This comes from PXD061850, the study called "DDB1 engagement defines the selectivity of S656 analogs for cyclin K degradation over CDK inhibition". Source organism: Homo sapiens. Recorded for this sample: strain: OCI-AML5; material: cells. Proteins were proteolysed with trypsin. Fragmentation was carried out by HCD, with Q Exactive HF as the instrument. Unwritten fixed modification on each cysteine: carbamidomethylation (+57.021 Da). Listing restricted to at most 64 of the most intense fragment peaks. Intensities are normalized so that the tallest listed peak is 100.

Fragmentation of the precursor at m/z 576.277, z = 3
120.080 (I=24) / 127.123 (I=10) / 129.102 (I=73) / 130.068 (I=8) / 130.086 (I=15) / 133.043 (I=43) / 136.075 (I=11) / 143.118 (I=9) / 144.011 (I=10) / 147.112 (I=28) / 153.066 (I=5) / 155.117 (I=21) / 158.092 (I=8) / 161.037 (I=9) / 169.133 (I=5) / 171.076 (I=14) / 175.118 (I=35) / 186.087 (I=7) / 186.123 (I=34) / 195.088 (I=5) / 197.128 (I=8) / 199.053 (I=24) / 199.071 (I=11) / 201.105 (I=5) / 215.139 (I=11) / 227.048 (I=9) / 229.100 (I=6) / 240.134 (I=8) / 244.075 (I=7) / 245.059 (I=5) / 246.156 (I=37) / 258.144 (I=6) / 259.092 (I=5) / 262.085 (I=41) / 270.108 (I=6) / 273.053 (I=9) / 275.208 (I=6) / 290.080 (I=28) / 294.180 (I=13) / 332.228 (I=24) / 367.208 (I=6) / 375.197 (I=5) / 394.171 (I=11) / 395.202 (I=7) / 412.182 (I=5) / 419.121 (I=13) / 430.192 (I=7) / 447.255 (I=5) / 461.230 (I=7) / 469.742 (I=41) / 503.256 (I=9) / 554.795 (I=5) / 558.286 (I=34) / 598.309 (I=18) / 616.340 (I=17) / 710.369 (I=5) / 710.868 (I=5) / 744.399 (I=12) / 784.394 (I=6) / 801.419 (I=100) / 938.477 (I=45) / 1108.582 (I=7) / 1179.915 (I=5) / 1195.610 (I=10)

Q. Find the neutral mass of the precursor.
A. The m/z less the proton mass (1.00728), all multiplied by 3, is 1725.809 Da.

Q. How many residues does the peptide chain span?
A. The peptide has 15 residues.

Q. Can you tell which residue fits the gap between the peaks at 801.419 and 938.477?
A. A residue mass of 137.059, that of histidine (H), matches the observed gap of 137.058.

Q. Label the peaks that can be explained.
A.
y1	175.118
y2	246.156
y3	375.197
y4	503.256
y5	616.340
y6	744.399
y7	801.419
y8	938.477
y8(2+)	469.742
y10	1108.582
y10(2+)	554.795
y11	1195.610
y11(2+)	598.309
b2	290.080
b3	419.121
y1-NH3	158.092
y7-NH3	784.394
y8-NH3(2+)	461.230
y13-H2O(2+)	710.369
a1	133.043
a2	262.085
int GQ	186.087
int HG	195.088
int LSG-H2O	240.134
int LSG	258.144
int EE	259.092
int SGLH	395.202
y13-H2O(2+) iso1	710.868

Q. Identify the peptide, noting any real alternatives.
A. CEELSGLHGQLQEAR (99%)

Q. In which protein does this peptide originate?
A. Ribosome-binding protein 1 (RRBP1, Q9P2E9), residues 933 to 947.

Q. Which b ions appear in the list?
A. b2 and b3.